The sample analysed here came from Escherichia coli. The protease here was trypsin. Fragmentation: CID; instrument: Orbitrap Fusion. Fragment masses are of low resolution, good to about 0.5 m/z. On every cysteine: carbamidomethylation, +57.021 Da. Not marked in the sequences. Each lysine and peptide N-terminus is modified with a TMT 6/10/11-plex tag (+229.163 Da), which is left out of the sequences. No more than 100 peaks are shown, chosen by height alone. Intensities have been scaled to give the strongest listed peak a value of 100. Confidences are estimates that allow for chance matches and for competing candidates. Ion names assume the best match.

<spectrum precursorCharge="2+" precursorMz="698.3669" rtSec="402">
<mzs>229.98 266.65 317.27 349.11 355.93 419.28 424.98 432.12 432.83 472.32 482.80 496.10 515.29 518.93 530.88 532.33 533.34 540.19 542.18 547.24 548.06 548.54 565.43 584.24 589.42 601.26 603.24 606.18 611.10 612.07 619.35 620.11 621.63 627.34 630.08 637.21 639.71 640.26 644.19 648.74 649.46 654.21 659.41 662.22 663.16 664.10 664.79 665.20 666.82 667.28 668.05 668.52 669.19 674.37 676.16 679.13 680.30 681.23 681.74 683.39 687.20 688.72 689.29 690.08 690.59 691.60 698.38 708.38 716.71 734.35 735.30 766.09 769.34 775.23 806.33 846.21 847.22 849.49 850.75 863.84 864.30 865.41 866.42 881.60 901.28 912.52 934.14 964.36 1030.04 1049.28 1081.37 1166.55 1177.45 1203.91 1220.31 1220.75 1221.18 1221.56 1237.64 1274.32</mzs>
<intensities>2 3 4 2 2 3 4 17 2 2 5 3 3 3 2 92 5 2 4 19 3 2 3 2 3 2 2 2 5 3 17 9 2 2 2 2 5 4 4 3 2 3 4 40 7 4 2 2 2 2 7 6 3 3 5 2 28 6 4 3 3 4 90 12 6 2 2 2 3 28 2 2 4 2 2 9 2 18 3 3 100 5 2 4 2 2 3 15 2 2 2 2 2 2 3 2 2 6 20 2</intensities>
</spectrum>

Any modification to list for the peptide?
Negative.

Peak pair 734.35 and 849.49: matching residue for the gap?
The difference is 115.14, which corresponds to aspartate (D), residue mass 115.03.

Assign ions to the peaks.
b1 = 317.27, b2 = 432.12, y6^2 = 482.80, y2-NH3 = 515.29, y2 = 532.33, y2 isotope = 533.34, b3 = 547.24, b3 isotope = 548.06, b4-H2O = 644.19, b4 = 662.22, b4 isotope = 663.16, precursor-H2O^2 = 689.29, y4 = 734.35, y4 isotope = 735.30, b6-H2O = 846.21, b6-H2O isotope = 847.22, y5 = 849.49, b6 = 864.30, b6 isotope = 865.41, y6 = 964.36, b7 = 1221.56

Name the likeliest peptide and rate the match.
1. SDDDSDKR	0.98

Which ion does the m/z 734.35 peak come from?
At m/z 734.35: y4, corresponding to the last 4 residues (SDKR), charge 1+.